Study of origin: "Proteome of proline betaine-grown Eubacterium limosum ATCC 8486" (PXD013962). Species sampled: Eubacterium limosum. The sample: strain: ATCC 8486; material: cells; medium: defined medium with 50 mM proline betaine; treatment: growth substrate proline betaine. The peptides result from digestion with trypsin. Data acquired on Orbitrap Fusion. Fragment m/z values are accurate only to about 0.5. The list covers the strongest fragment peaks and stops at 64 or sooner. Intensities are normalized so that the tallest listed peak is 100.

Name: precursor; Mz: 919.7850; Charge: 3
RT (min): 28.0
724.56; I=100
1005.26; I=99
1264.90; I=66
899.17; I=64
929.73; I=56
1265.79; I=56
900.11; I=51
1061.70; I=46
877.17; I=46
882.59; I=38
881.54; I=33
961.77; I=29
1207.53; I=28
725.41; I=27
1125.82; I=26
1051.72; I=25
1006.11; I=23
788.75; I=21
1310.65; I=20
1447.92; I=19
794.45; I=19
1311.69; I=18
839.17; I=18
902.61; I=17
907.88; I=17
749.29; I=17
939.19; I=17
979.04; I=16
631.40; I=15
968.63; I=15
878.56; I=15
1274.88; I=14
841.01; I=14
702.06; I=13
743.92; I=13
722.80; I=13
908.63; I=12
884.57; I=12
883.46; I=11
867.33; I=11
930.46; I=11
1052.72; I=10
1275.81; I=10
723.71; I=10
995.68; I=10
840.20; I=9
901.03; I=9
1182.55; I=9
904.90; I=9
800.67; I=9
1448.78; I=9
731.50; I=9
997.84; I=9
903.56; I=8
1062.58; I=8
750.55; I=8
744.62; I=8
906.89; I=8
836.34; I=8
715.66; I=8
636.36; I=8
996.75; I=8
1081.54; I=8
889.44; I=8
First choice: TQDYQISASSTKPPMAGISYGAENLK
Confidence: 99%
Mass error: +0.2 ppm
Bond coverage: 13 of 25
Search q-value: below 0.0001
Protein match: NAD glycohydrolase translocation F5/8 type C domain-containing protein (B2M23_17595, A0AAC9QWY3)
Species: Eubacterium limosum
Order not fixed by the main ion series: T1-Q2, A8-S10, P13-A16, G17-I18, G21-K26
Annotation:
724.56; I=100 [y14++]
1005.26; I=99 [y20++]
1264.90; I=66 [y24++]
899.17; I=64 [none]
929.73; I=56 [none]
1265.79; I=56 [none]
900.11; I=51 [none]
1061.70; I=46 [y21++]
877.17; I=46 [none]
882.59; I=38 [y17++ or b17++]
881.54; I=33 [y8]
961.77; I=29 [y19++]
1207.53; I=28 [y23++]
725.41; I=27 [none]
1125.82; I=26 [y22++]
1051.72; I=25 [y10]
1006.11; I=23 [none]
788.75; I=21 [y15++]
1310.65; I=20 [b12]
1447.92; I=19 [y14]
794.45; I=19 [y7]
1311.69; I=18 [b12 isotope]
839.17; I=18 [y16++]
902.61; I=17 [none]
907.88; I=17 [none]
749.29; I=17 [b6]
939.19; I=17 [b18++]
979.04; I=16 [none]
631.40; I=15 [y6]
968.63; I=15 [none]
878.56; I=15 [none]
1274.88; I=14 [none]
841.01; I=14 [none]
702.06; I=13 [none]
743.92; I=13 [none]
722.80; I=13 [none]
908.63; I=12 [none]
884.57; I=12 [none]
883.46; I=11 [none]
867.33; I=11 [none]
930.46; I=11 [none]
1052.72; I=10 [y10 isotope]
1275.81; I=10 [none]
723.71; I=10 [none]
995.68; I=10 [none]
840.20; I=9 [none]
901.03; I=9 [none]
1182.55; I=9 [b11]
904.90; I=9 [none]
800.67; I=9 [none]
1448.78; I=9 [y14 isotope]
731.50; I=9 [b6-H2O]
997.84; I=9 [none]
903.56; I=8 [none]
1062.58; I=8 [none]
750.55; I=8 [none]
744.62; I=8 [none]
906.89; I=8 [none]
836.34; I=8 [b7]
715.66; I=8 [y14-H2O++]
636.36; I=8 [b5]
996.75; I=8 [none]
1081.54; I=8 [b10]
889.44; I=8 [b8-H2O]